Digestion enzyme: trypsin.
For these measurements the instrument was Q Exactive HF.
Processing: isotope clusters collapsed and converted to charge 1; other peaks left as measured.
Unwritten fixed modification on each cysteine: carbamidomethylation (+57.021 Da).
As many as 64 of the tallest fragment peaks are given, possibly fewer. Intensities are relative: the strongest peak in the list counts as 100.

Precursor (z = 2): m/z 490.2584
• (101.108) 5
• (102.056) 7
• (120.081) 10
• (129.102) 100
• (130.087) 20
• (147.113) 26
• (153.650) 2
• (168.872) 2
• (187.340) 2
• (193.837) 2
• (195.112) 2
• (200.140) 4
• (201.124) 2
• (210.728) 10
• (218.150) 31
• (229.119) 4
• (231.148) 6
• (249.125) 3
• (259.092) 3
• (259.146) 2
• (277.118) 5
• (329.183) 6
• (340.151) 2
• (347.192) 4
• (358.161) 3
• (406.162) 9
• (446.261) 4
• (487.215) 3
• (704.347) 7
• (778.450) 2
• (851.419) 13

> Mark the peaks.
147.11: y1; 218.15: y2; 347.19: y3; 446.26: y4; 704.35: y6; 851.42: y7; 129.10: y1-H2O; 130.09: y1-NH3; 200.14: y2-H2O; 201.12: y2-NH3; 329.18: y3-H2O; 259.15: b2-NH3; 101.11: a1; 229.12: int. EV; 249.13: int. FE-CO; 259.09: int. EE; 277.12: int. FE; 340.15: int. EEV-H2O; 358.16: int. EEV; 406.16: int. FEE; 102.06: E immonium; 120.08: F immonium

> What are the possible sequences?
- KFEEVEAK (high, 99%)

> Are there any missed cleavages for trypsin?
The number of missed sites is 1: after K1.

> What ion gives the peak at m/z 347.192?
m/z 347.192 corresponds to y3, i.e. the last 3 residues (EAK), charge 1+.

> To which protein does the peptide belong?
Periplasmic chaperone PpiD (H16_A1499, Q0KBJ0), residues 497 to 504.